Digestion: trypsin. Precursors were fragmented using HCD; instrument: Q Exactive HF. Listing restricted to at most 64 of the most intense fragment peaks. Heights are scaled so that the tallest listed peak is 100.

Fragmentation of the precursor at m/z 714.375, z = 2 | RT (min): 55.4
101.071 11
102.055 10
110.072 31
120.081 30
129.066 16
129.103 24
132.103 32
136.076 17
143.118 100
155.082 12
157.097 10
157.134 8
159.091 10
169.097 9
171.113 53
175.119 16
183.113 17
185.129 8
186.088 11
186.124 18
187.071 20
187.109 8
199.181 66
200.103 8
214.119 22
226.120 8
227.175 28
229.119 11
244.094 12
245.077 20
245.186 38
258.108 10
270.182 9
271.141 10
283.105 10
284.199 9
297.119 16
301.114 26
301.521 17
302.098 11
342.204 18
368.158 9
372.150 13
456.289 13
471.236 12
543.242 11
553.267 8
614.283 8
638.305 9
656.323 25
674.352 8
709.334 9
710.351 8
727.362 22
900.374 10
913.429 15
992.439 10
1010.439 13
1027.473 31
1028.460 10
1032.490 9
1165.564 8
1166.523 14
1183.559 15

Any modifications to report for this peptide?
Negative.

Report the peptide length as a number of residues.
It contains 14 residues.

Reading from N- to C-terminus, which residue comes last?
Leucine or isoleucine (L/I).

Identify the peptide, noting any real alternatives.
LLDEGQAGENVGLL 0.99

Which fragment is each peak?
y1+ 132.103 | y2+ 245.186 | b2+ 227.175 | b3+ 342.204 | b4+ 471.236 | b6+ 656.323 | b7+ 727.362 | b9+ 913.429 | b10+ 1027.473 | b12+ 1183.559 | y3-H2O+ 284.199 | b6-H2O+ 638.305 | b10-NH3+ 1010.439 | b12-H2O+ 1165.564 | b12-NH3+ 1166.523 | a2+ 199.181 | internal AGE 258.108 | internal VGL 270.182 | internal NVG 271.141 | internal GEN-H2O 283.105 | internal GEN 301.114 | internal DEG 302.098 | internal AGEN 372.150 | immonium Q 101.071 | immonium E 102.055

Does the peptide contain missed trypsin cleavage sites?
No site was missed.

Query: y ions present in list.
y1 and y2.

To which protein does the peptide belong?
Elongation factor Tu (tuf, A0ABY6ICY7), residues 268 to 281.

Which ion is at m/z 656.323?
The annotation at m/z 656.323 is b6+, which stands for the first 6 residues (LLDEGQ), charge 1+.